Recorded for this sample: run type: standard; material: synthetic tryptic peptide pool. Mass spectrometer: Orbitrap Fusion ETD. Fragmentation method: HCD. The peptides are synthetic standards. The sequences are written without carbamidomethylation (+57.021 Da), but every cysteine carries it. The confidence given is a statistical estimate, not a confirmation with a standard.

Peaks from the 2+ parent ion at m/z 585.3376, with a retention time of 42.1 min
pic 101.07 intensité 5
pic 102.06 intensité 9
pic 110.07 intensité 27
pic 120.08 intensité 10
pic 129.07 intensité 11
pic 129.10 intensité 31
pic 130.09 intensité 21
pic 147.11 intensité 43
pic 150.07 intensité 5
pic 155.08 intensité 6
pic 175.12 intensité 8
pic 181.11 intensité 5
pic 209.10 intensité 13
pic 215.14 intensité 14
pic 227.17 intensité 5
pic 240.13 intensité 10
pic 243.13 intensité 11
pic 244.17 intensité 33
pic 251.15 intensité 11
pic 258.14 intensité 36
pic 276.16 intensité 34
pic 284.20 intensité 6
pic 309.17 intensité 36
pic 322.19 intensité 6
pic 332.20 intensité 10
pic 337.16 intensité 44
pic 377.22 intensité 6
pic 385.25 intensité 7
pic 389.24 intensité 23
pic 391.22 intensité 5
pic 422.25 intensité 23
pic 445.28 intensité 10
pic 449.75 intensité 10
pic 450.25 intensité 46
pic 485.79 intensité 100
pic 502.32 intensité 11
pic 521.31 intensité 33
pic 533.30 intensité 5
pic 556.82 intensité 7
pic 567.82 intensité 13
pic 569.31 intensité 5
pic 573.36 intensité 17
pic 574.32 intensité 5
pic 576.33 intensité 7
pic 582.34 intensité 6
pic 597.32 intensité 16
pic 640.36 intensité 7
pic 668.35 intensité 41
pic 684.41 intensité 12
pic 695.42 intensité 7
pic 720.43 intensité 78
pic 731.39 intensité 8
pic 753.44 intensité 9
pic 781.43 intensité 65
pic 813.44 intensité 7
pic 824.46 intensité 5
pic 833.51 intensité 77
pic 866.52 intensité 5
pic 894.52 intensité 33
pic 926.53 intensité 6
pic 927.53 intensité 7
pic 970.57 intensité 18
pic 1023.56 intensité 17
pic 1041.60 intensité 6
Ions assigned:
mz,ion
147.11,y1 +K
276.16,y2 +E
389.24,y3 +L
502.32,y4 +L
573.36,y5 +A
720.43,y6 +F
833.51,y7 +L
970.57,y8 +H
485.79,y8^2
1041.60,y9 +A
521.31,y9^2
556.82,y10^2 +A
129.07,b2 +GA
337.16,b4 +AH
450.25,b5 +L
597.32,b6 +F
668.35,b7 +A
781.43,b8 +L
391.22,b8^2
894.52,b9 +L
1023.56,b10 +E
129.10,y1-H2O
130.09,y1-NH3
258.14,y2-H2O
101.07,a2
309.17,a4
422.25,a5
569.31,a6
640.36,a7
753.44,a8
866.52,a9
576.33,precursor-H2O^2
181.11,internal AH-CO
209.10,internal AH
215.14,internal LE-CO
227.17,internal LL
243.13,internal LE
251.15,internal HL
322.19,internal AHL
332.20,internal LFA
445.28,internal LFAL
102.06,immonium E
110.07,immonium H
120.08,immonium F
Sequences that fit:
  GAAHLFALLEK (0.99)
Calculated mass: 1168.6604 Da; Precursor mass error: +0.2 ppm; Backbone bonds with an ion: 10 of 10; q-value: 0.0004; Measured neutral mass: 1168.661 Da